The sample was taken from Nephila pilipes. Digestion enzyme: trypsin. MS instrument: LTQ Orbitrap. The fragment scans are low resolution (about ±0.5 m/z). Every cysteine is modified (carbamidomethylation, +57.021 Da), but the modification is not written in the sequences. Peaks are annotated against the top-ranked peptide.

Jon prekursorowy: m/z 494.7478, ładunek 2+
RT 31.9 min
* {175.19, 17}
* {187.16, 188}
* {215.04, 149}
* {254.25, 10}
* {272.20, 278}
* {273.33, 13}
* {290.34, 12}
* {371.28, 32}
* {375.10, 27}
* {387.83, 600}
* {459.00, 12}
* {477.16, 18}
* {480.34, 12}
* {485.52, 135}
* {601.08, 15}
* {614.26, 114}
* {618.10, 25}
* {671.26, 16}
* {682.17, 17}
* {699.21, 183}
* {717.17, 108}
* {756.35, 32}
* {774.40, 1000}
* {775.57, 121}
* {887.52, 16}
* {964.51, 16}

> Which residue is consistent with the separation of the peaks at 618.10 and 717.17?
Gap of 99.07 observed, consistent with residue mass 99.07 for valine (V).

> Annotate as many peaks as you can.
y1 +R = 175.19 | y2 +P = 272.20 | y3 +V = 371.28 | y5 +EN = 614.26 | y6 +C = 774.40 | y6(2+) = 387.83 | b2 +TI = 215.04 | b3 +C = 375.10 | b5 +EN = 618.10 | b6 +V = 717.17 | y6-18 = 756.35 | b6-18 = 699.21 | a2 = 187.16 | y6 isotope = 775.57

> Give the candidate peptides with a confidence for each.
TICENVPR (prob. 99%)

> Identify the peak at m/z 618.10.
That's b5 at m/z 618.10, in other words the first 5 residues (TICEN), charge 1+.

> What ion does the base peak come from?
The peak at m/z 774.40 is the ion y6, which here means the last 6 residues (CENVPR), charge 1+.